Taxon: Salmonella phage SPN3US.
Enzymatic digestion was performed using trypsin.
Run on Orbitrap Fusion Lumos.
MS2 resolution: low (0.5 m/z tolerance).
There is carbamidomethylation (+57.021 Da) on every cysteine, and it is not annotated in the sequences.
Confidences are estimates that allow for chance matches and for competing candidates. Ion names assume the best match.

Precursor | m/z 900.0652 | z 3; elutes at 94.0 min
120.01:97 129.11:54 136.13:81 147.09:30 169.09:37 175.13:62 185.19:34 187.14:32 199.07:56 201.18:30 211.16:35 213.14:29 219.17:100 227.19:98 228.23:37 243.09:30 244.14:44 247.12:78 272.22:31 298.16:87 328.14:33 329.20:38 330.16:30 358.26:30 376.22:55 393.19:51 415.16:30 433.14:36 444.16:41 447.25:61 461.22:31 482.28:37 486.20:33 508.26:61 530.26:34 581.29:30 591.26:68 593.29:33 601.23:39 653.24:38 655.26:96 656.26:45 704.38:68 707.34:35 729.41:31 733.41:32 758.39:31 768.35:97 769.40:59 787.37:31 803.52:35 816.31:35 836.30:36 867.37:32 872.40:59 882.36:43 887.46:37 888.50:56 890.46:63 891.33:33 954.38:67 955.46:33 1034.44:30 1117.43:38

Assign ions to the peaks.
a2 = 219.17, imm F = 120.01, y6 = 768.35, y5 = 655.26, imm Y = 136.13, b2 = 247.12, y8 = 954.38, y1 = 175.13, y4 = 508.26, b4 = 447.25, y6 13C = 769.40, b3 = 376.22, y3 = 393.19, y5 13C = 656.26, y9 = 1117.43, y8 13C = 955.46, y7 = 867.37, y13++ = 758.39, b3-H2O = 358.26

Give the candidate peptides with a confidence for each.
FVEAMNDDFNTPEAYSVLFDM[Oxidation]AR [secure]

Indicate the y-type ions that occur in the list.
y1, y3, y4, y5, y6, y7, y8, y9 and y13.